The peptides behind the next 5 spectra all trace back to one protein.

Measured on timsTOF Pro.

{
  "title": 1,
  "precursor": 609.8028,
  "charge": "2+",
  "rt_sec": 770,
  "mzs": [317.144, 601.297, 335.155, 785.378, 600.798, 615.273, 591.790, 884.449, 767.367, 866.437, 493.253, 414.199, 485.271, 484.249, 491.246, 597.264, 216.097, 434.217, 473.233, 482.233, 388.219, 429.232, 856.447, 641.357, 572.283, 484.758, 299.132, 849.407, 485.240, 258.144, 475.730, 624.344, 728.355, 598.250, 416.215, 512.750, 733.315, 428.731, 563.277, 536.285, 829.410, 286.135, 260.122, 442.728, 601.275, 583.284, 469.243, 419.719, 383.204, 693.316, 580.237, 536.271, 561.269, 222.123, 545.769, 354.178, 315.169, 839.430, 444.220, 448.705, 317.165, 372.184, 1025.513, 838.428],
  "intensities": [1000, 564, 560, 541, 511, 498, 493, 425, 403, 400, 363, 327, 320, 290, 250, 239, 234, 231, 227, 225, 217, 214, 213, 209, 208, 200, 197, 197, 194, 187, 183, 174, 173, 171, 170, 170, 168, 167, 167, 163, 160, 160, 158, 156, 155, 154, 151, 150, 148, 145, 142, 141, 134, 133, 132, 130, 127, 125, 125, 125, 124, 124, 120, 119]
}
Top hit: ENKQDLGVTGTG
Match probability: 0.99
Peak labels:
216.097: a2
258.144: internal GVT
260.122: internal TGT
317.144: y4-H2O
335.155: y4
354.178: b3-H2O
372.184: b3
414.199: internal QDLG
416.215: y5-H2O
434.217: y5
442.728: b8++
473.233: y6-H2O
482.233: b4-H2O
484.249: b9-H2O++
485.271: internal KQDL
491.246: y6
493.253: b9++
512.750: b10-H2O++
536.271: y11-H2O++
563.277: b11-H2O++
572.283: b11++
597.264: b5-H2O
598.250: b5-NH3
600.798: p-H2O++
601.297: p-NH3++
615.273: b5
728.355: b6
767.367: b7-H2O
785.378: b7
829.410: y9-H2O
856.447: a8
866.437: b8-H2O
884.449: b8

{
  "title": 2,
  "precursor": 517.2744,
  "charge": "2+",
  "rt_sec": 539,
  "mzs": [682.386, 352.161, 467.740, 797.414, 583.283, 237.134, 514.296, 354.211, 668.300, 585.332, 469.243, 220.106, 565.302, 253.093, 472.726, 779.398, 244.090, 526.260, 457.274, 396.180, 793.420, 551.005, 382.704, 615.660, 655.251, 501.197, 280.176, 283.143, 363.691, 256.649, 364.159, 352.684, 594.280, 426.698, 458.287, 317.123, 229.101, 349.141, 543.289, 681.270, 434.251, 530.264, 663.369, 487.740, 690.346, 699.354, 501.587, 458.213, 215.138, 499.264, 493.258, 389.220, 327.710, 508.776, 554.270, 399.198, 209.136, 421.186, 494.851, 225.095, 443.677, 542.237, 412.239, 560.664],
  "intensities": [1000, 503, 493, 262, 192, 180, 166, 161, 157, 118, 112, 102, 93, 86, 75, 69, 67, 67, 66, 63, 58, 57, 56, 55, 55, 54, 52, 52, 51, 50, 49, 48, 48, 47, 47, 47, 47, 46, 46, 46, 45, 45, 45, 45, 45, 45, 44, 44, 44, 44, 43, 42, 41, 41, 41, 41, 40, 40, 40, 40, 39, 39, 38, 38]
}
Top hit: VHDPAGKGGPV
Match probability: 0.99
Peak labels:
209.136: a2
215.138: y2
237.134: b2
253.093: internal HD
352.161: b3
354.211: internal PAGK
457.274: y5
467.740: y10++
514.296: y6
585.332: y7
682.386: y8
779.398: y9-H2O
797.414: y9

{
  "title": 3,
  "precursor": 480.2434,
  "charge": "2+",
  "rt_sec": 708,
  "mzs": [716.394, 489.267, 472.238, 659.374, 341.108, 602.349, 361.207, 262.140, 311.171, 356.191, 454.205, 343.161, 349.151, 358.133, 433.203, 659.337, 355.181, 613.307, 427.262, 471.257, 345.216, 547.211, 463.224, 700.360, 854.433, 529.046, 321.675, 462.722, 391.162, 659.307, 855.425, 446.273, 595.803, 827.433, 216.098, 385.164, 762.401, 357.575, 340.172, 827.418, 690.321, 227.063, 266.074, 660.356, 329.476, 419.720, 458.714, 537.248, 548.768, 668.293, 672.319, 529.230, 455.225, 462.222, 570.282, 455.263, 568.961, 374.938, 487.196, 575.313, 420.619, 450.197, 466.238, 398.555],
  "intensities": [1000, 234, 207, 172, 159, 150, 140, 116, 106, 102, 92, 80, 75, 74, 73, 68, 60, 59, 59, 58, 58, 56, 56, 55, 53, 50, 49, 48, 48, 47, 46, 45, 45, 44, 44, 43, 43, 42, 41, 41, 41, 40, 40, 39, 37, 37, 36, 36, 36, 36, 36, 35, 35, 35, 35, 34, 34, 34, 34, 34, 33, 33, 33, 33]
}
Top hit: DQGGIQVDK
Match probability: 0.99
Peak labels:
216.098: a2
227.063: b2-NH3
262.140: y2
321.675: y6-NH3++
341.108: b4-NH3
343.161: internal QVD
356.191: internal QGGI
358.133: b4
361.207: y3
471.257: y4-H2O
472.238: y4-NH3
489.267: y4
602.349: y5
659.374: y6
716.394: y7
827.433: y8-NH3

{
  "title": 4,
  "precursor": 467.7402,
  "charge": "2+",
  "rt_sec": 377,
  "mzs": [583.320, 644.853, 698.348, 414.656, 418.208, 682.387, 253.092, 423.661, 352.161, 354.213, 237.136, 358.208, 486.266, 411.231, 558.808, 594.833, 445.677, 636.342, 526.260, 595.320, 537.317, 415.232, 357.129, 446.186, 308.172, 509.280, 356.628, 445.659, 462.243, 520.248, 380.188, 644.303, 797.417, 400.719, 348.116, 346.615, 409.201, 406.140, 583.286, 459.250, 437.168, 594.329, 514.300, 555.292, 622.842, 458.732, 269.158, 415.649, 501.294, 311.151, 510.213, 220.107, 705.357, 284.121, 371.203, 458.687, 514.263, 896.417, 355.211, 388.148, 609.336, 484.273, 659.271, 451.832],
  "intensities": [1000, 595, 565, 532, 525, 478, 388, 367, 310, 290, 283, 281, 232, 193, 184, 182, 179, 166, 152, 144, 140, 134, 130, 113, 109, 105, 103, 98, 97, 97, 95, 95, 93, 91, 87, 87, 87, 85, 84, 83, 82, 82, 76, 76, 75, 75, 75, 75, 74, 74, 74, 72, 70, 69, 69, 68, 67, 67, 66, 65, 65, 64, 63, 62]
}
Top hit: VHDPAGKGGP
Match probability: 0.99
Peak labels:
237.136: b2
284.121: internal DPA
352.161: b3
354.213: internal PAGK
358.208: y4
409.201: y9-H2O++
415.232: y5
418.208: y9++
458.732: p-H2O++
486.266: y6
520.248: b5
583.320: y7
698.348: y8
705.357: b7

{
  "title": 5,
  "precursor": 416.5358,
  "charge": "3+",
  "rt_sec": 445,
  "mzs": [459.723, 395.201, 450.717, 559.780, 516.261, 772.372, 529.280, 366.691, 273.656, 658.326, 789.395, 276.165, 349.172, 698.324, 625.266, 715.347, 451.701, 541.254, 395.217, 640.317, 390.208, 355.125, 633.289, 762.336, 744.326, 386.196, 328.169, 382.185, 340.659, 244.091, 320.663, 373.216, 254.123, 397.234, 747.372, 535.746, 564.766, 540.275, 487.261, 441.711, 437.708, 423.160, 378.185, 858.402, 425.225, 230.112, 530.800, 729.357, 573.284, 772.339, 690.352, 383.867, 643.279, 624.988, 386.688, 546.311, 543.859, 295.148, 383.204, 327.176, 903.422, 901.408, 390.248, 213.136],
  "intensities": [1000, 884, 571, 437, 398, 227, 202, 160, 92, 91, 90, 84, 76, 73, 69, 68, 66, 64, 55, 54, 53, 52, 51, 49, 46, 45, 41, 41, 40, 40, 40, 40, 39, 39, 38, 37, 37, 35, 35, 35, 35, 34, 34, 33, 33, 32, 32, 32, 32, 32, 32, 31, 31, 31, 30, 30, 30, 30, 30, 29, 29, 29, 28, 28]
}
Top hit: ESIEGGENRTR
Match probability: 0.99
Peak labels:
244.091: internal EN
273.656: y4++
276.165: y2
366.691: y6++
386.196: y7-H2O++
386.688: y7-NH3++
395.201: y7++
450.717: y8-H2O++
459.723: y8++
516.261: y9++
529.280: y4-NH3
546.311: y4
559.780: y10++
658.326: y5-NH3
715.347: y6-NH3
772.372: y7-NH3
789.395: y7
901.408: y8-NH3

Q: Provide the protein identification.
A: Uncharacterized protein LOC101498325 (LOC101498325, A0A3Q7XRS6, Cicer arietinum).

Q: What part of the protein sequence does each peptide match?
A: ESIEGGENRTR (19-29), DQGGIQVDK (37-45), VHDPAGKGGP (50-59), VHDPAGKGGPV (50-60), ENKQDLGVTGTG (67-78).

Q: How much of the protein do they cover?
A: 43 of 78 residues covered (55%).